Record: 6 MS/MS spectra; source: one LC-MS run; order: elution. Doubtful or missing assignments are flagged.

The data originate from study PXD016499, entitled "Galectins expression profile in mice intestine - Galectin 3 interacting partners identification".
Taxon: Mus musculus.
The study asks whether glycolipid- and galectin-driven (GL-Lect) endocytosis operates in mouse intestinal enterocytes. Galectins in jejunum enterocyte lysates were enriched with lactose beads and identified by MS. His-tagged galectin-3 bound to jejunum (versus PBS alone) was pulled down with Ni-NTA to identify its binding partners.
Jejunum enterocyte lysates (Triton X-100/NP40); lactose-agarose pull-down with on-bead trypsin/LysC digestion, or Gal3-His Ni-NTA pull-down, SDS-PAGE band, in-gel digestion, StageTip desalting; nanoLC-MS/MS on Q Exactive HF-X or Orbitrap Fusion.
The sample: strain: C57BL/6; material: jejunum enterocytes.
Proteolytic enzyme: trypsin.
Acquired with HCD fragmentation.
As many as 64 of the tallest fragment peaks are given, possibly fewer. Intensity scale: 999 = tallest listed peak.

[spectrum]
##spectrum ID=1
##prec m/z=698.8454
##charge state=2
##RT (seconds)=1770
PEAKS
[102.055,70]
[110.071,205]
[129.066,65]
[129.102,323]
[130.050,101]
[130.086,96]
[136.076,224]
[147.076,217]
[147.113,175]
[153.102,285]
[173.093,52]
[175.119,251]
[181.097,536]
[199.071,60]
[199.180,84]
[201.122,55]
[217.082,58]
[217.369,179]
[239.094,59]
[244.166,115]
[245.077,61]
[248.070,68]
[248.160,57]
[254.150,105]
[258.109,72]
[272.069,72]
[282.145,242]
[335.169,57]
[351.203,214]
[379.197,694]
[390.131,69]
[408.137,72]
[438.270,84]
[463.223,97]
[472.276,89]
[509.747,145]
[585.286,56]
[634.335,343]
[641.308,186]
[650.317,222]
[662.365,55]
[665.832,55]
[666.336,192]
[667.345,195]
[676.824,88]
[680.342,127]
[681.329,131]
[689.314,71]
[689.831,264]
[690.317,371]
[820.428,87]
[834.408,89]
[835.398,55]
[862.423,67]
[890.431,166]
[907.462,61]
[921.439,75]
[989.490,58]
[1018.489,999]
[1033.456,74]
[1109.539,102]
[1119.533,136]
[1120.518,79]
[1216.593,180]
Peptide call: (+26.02)-PGPTPSGTNVGSSGR
How sure: 0.85
PTMs: an acetaldehyde adduct on the N-terminus
Calculated monoisotopic mass: 1395.6743 Da
Share of listed intensity explained: 40%
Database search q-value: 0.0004
Peak identities: 153.102 [a2], 175.119 [y1], 181.097 [b2], 351.203 [a4], 379.197 [b4], 463.223 [y5], 509.747 [y11²⁺], 689.831 [p-H2O²⁺], 834.408 [y9], 835.398 [b9], 921.439 [y10], 1018.489 [y11], 1119.533 [y12], 1216.593 [y13]

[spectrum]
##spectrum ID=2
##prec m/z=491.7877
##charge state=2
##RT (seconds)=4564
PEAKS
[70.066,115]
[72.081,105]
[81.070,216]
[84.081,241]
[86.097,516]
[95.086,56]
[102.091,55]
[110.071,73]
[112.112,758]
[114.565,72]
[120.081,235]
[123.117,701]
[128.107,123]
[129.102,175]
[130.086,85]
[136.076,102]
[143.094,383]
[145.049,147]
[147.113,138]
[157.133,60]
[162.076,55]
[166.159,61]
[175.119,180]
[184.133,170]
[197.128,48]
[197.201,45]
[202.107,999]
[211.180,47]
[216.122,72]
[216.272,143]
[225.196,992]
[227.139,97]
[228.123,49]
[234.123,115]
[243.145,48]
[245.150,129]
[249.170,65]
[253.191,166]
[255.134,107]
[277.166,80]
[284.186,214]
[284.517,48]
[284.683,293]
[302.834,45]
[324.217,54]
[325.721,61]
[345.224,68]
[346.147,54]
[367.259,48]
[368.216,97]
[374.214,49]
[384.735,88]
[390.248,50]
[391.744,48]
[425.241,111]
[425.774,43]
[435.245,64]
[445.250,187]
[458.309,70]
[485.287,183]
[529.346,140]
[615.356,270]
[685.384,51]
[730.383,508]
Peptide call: (+26.02)-LLDGLAQAR
How sure: 0.75
Peak identities: 86.097 [immonium L/I], 112.112 [a1], 175.119 [y1], 225.196 [a2], 253.191 [b2], 368.216 [b3], 374.214 [y3], 425.241 [b4], 445.250 [y4], 615.356 [y6], 730.383 [y7]

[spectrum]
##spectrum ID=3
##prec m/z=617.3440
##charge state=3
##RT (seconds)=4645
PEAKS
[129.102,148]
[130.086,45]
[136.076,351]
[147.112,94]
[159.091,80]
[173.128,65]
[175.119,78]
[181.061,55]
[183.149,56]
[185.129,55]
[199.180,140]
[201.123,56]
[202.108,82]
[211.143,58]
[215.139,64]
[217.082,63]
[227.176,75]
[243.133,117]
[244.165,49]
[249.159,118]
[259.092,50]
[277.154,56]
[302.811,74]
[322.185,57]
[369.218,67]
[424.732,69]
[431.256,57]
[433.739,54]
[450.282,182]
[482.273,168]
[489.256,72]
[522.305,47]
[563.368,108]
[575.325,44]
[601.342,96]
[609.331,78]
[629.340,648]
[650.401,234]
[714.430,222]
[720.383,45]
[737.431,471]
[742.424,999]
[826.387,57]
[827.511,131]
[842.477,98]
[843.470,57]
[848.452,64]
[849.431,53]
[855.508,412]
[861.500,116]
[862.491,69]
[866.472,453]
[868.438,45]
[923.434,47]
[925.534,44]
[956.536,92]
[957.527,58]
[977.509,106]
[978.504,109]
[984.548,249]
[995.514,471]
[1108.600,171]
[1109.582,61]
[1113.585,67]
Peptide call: (+26.02)-RGELFLLEESSIFRK
How sure: 0.35
Peak identities: 129.102 [y1-H2O], 130.086 [y1-NH3], 147.112 [y1], 173.128 [int. SI-CO], 199.180 [int. LL-CO], 201.123 [int. SI], 215.139 [int. EL-CO], 217.082 [int. ES], 227.176 [int. LL], 243.133 [int. EL], 259.092 [int. EE], 369.218 [y6²⁺], 424.732 [y7-H2O²⁺], 433.739 [y7²⁺], 450.282 [y3], 482.273 [b4], 489.256 [y8-H2O²⁺], 563.368 [y4], 601.342 [a5], 629.340 [b5], 650.401 [y5], 714.430 [a6], 737.431 [y6], 742.424 [b6], 827.511 [a7], 848.452 [y7-H2O], 855.508 [b7], 866.472 [y7], 977.509 [y8-H2O], 984.548 [b8], 995.514 [y8], 1108.600 [y9], 1113.585 [b9]

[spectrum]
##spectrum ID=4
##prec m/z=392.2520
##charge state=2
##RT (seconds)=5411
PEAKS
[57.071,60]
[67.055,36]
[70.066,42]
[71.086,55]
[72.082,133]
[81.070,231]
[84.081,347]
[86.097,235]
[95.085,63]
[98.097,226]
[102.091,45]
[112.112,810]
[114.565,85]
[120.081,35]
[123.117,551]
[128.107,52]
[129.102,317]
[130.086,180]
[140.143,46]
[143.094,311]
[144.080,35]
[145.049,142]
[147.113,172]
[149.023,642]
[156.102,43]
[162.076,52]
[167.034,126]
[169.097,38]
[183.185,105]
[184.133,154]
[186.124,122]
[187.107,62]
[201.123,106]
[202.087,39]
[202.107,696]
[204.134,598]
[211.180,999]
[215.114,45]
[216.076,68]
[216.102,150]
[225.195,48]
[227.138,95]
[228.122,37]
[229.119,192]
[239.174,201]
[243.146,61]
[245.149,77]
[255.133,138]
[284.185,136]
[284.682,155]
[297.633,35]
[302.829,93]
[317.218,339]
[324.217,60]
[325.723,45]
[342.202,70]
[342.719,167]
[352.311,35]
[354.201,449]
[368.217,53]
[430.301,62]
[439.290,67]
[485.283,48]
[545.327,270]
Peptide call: (+26.02)-VLDILGK
How sure: 0.90
PTMs: an acetaldehyde adduct on the N-terminus
Calculated monoisotopic mass: 782.4902 Da
Share of listed intensity explained: 43%
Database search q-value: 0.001
Peak identities: 72.082 [immonium V], 84.081 [immonium K-NH3], 86.097 [immonium L/I], 98.097 [a1], 129.102 [y1-H2O], 130.086 [y1-NH3], 147.113 [y1], 186.124 [y2-H2O], 187.107 [y2-NH3], 204.134 [y2], 211.180 [a2], 239.174 [b2], 317.218 [y3], 342.202 [int. LDI], 354.201 [b3], 430.301 [y4], 545.327 [y5]

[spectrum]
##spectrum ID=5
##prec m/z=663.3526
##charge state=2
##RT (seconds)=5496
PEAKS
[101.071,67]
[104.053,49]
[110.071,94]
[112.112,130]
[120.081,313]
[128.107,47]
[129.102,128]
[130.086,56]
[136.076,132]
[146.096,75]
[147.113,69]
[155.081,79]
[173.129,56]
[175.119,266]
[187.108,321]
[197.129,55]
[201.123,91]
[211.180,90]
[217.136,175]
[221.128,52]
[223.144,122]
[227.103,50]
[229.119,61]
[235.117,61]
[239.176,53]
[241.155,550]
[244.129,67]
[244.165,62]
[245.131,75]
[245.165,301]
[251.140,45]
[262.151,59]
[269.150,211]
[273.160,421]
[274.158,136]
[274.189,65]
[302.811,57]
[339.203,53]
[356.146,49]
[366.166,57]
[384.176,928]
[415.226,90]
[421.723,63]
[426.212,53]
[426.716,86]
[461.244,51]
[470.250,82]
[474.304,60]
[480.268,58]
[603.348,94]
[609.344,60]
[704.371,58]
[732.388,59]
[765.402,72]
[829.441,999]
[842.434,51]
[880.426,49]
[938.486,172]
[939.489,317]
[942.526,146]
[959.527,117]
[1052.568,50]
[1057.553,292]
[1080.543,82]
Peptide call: (+26.02)-ELDLPEELVSR
How sure: 0.65
Peak identities: 175.119 [y1], 187.108 [int. VS], 201.123 [int. LD-CO], 227.103 [int. PE], 229.119 [int. LD], 241.155 [a2], 251.140 [b2-H2O], 262.151 [y2], 269.150 [b2], 356.146 [int. PEE], 366.166 [b3-H2O], 384.176 [b3], 415.226 [y7²⁺], 474.304 [y4], 603.348 [y5], 732.388 [y6], 829.441 [y7], 942.526 [y8], 1057.553 [y9]

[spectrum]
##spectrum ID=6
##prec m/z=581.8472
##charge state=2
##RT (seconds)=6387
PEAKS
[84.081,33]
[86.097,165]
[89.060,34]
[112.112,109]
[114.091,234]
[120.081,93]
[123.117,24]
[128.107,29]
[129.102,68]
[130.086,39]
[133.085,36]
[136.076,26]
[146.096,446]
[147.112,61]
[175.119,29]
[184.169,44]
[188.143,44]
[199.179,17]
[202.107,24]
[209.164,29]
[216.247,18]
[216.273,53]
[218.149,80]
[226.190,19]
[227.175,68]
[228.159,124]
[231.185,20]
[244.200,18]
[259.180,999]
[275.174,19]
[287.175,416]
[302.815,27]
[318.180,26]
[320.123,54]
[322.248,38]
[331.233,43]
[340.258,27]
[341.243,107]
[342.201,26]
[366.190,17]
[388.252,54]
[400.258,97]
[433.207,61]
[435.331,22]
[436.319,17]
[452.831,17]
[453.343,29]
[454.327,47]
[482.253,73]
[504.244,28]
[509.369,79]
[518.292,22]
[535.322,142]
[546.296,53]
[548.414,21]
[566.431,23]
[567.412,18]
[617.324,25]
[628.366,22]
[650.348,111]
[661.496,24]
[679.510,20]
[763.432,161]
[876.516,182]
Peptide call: (+26.02)-LFLIDFGLAK
How sure: 0.85
PTMs: an acetaldehyde adduct on the N-terminus
Calculated monoisotopic mass: 1161.6798 Da
Share of listed intensity explained: 61%
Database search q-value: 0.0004
Peak identities: 84.081 [immonium K-NH3], 86.097 [immonium L/I], 112.112 [a1], 120.081 [immonium F], 129.102 [y1-H2O], 130.086 [y1-NH3], 147.112 [y1], 199.179 [int. LI-CO], 218.149 [y2], 227.175 [int. LI], 259.180 [a2], 287.175 [b2], 318.180 [int. FGL], 320.123 [int. DFG], 331.233 [y3], 342.201 [int. LID], 388.252 [y4], 400.258 [b3], 433.207 [int. IDFG], 518.292 [y5-NH3], 535.322 [y5], 628.366 [b5], 650.348 [y6], 763.432 [y7], 876.516 [y8]